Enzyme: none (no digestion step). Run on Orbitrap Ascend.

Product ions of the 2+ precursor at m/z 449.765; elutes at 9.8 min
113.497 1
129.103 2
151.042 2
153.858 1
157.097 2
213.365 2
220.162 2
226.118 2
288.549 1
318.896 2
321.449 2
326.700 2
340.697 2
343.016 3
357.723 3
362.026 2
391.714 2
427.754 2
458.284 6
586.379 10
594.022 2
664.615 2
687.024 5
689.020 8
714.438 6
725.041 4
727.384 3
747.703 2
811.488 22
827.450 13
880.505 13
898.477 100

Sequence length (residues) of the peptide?
The peptide has 9 residues.

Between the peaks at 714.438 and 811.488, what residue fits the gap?
The residue matching the gap of 97.050 is proline (P), residue mass 97.053.

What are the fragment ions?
[(157.097, "a2"), (357.723, "y7²⁺"), (458.284, "y5"), (586.379, "y6"), (714.438, "y7"), (811.488, "y8")]

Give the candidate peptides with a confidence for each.
SPQKGRGGL-(amid) [99%]